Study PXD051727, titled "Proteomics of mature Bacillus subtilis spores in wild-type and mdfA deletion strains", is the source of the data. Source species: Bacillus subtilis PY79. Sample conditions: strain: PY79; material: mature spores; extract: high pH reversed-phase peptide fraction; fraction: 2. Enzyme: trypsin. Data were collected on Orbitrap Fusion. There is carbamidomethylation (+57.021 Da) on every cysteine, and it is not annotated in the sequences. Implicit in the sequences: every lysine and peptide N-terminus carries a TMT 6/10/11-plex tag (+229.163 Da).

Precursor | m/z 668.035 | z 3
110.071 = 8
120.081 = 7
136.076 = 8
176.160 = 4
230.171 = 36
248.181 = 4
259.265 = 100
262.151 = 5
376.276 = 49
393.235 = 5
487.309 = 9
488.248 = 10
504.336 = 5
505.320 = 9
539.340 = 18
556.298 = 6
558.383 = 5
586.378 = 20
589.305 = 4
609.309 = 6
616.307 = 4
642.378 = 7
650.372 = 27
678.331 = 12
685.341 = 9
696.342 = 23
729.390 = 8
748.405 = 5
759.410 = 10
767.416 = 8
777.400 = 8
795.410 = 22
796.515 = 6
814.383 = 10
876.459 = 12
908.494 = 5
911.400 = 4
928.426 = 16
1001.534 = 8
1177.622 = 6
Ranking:
1. EVEEVLYSHPDVK (tentative)
Precursor neutral mass: 2001.083 Da
What each peak is:
110.071: imm(H)
136.076: imm(Y)
230.171: whole tag
376.276: y1+
Likely also present: YYEENPTFIQPESR [z=3] - y2+ 262.151, y4+ 488.248, b2+ 556.298, y5+ 616.307, b3+ 685.341, y6+ 729.390, b4+ 814.383, y7+ 876.459, b5+ 928.426